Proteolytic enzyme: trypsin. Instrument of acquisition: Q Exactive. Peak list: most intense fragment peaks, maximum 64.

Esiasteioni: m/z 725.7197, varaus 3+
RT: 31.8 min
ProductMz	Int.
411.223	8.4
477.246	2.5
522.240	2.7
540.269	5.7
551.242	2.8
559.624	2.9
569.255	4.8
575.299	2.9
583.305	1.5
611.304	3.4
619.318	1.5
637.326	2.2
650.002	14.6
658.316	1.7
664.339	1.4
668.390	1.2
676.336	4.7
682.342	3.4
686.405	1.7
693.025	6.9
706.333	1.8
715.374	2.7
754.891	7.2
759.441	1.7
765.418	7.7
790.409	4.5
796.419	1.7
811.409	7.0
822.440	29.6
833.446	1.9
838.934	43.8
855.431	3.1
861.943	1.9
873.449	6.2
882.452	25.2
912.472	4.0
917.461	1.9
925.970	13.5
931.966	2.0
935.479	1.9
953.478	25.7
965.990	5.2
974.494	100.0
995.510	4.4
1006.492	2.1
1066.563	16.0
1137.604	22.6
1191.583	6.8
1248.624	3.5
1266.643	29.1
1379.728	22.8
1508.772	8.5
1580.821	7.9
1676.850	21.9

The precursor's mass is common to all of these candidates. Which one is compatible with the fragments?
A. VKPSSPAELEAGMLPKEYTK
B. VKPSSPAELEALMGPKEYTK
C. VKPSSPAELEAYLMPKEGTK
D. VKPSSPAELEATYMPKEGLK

Answer B: VKPSSPAELEALMGPKEYTK. Looking at matched b and y ions, we get 16 for A, 19 for B, 13 for C and 13 for D.

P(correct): 99%
Assigned peaks: y(3) at 411.223; y(8)^2+ at 477.246; y(4) at 540.269; internal PSSPAE at 569.255; internal PAELEA at 611.304; y(18)^3+ at 650.002; y(13)^2+ at 754.891; y(6) at 765.418; y(14)^2+ at 790.409; b(8) at 796.419; y(7) at 822.440; y(15)^2+ at 838.934; y(16)-H2O^2+ at 873.449; y(16)^2+ at 882.452; y(17)-NH3^2+ at 917.461; y(17)^2+ at 925.970; y(8) at 953.478; y(18)^2+ at 974.494; y(9) at 1066.563; y(10) at 1137.604; y(11)-H2O at 1248.624; y(11) at 1266.643; y(12) at 1379.728; y(13) at 1508.772; y(15) at 1676.850